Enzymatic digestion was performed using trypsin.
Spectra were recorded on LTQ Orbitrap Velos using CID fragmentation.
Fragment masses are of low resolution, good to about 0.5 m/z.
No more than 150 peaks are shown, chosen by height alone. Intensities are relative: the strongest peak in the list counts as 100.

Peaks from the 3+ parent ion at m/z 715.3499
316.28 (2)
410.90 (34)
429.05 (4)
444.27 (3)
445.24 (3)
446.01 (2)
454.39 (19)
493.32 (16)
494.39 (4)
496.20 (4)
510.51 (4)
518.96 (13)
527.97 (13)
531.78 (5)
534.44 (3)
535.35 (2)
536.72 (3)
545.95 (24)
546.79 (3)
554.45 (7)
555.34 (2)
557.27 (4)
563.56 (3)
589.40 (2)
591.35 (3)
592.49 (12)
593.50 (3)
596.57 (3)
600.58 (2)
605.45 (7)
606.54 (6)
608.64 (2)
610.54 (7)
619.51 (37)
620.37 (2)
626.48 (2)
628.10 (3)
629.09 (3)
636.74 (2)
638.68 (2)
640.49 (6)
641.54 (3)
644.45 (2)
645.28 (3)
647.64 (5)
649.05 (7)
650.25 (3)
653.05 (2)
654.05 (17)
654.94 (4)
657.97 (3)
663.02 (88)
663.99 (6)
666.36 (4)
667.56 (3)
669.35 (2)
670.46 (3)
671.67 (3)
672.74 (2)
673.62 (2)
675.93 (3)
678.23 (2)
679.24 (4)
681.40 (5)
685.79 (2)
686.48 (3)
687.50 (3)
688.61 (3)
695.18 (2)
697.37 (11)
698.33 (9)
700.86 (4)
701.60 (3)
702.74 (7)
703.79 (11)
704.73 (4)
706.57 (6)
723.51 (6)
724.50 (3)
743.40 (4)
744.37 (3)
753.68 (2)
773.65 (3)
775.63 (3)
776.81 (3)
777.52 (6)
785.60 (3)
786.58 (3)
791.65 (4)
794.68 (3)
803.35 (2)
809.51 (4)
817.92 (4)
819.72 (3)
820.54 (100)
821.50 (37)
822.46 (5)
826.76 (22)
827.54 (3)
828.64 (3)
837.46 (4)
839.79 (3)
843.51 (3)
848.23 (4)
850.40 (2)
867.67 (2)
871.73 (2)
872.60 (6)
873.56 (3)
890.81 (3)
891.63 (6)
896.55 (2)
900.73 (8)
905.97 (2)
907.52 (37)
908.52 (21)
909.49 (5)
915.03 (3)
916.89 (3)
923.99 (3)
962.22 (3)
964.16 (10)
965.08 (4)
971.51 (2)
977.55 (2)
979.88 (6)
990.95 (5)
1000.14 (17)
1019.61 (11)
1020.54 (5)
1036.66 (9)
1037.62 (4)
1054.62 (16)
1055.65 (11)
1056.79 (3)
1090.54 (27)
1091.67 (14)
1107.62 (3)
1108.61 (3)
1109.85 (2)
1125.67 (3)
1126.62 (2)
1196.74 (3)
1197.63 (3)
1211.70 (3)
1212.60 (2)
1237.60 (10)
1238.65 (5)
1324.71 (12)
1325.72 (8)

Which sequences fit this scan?
1) GEEIKGEEFAFSPMVFQAK (confidence 99%)

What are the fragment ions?
316.28 b3
410.90 y7^2
454.39 y8^2
493.32 y4
494.39 y4 M+1
518.96 y9-H2O^2
527.97 y9^2
545.95 b10^2
557.27 b5
592.49 y5
593.50 y5 M+1
619.51 b11^2
654.05 b12-H2O^2
663.02 b12^2
723.51 y6
724.50 y6 M+1
743.40 b7
744.37 b7 M+1
820.54 y7
821.50 y7 M+1
826.76 b15^2
907.52 y8
908.52 y8 M+1
964.16 b17^2
1019.61 b9
1020.54 b9 M+1
1054.62 y9
1055.65 y9 M+1
1090.54 b10
1091.67 b10 M+1
1125.67 y10
1126.62 y10 M+1
1237.60 b11
1238.65 b11 M+1
1324.71 b12
1325.72 b12 M+1

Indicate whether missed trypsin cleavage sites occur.
After K5; 1 in total.